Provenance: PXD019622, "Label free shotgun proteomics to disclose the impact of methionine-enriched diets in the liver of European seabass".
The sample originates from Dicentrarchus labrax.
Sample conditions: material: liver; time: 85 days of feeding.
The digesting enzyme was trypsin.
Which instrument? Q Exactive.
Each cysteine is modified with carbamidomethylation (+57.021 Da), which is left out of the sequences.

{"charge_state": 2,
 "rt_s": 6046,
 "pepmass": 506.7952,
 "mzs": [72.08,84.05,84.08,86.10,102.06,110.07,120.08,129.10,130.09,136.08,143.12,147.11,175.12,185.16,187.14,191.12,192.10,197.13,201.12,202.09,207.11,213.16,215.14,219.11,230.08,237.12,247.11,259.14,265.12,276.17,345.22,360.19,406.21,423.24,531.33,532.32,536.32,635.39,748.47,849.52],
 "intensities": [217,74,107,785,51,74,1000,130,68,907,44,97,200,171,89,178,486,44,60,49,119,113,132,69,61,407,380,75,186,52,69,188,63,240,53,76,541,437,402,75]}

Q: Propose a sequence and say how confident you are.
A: YTLVLFTR [0.99]

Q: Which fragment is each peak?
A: 175.12 -> y1; 276.17 -> y2; 423.24 -> y3; 536.32 -> y4; 635.39 -> y5; 748.47 -> y6; 849.52 -> y7; 265.12 -> b2; 259.14 -> y2-NH3; 406.21 -> y3-NH3; 247.11 -> b2-H2O; 360.19 -> b3-H2O; 237.12 -> a2; 185.16 -> internal LV-CO; 187.14 -> internal TL-CO; 197.13 -> internal TL-H2O; 213.16 -> internal LV; 215.14 -> internal TL; 72.08 -> imm(V); 86.10 -> imm(L/I); 120.08 -> imm(F); 136.08 -> imm(Y)

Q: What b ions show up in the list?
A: b2.

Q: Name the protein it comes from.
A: Zgc:171452 (LOC127354406, A0A8P4KEL4), residues 135 to 142 (other genes whose proteins hold it: 1).